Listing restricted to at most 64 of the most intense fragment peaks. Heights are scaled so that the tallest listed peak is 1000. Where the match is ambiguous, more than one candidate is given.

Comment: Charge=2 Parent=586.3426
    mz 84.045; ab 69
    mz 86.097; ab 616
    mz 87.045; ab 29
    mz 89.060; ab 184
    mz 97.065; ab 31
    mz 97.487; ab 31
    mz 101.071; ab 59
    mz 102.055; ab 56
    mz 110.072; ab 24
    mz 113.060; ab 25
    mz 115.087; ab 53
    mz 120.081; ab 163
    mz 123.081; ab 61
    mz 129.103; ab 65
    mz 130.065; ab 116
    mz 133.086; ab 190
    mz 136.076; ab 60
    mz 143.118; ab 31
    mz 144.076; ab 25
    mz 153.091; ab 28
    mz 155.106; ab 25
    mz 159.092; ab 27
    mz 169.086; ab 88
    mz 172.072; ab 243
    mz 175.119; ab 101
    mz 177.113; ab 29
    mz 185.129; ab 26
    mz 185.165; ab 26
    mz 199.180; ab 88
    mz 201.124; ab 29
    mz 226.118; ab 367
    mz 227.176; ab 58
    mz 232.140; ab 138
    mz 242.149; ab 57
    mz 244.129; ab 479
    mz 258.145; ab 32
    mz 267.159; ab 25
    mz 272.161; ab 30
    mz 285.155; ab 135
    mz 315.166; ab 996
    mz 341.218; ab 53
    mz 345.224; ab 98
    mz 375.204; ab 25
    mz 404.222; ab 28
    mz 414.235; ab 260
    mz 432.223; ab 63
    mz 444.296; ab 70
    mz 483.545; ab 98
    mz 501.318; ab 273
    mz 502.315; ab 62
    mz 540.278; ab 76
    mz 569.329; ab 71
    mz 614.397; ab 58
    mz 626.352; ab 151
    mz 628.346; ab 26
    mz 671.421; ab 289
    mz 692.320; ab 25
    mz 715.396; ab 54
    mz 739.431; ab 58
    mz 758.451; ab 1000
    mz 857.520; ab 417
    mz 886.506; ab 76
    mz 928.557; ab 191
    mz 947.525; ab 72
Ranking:
1. [Carbamyl]-SLAVSGLGVIGR	confident, 99%
Modifications: carbamylation on the N-terminus
Molecular formula: C50H90N16O16
Precursor mass error: -1.2 ppm
Backbone bonds with an ion: 10 of 11
Species: Homo sapiens
Observed mass: 1170.671 Da
Order not shown by the fragments: S1-L2
Ion assignments: {"y8+": 758.451, "b3+": 315.166, "Imm-L/I": 86.097, "b2+": 244.129, "y9+": 857.520, "b2-H2O+": 226.118, "y7+": 671.421, "y5+": 501.318, "b4+": 414.235, "y10+": 928.557, "y2+": 232.140, "y1+": 175.119, "y3+": 345.224, "b6-H2O+": 540.278, "y4+": 444.296, "y6+": 614.397, "int(AVS)": 258.145, "int(LA)": 185.129}

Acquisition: Sample species: Homo sapiens. Conditions of this sample: strain: U2OS; treatment: hydroxyurea; time: 2 h; extract: His10-SUMO-2 conjugate purification (denaturing). Digestion of the proteins employed trypsin. Fragmented using HCD.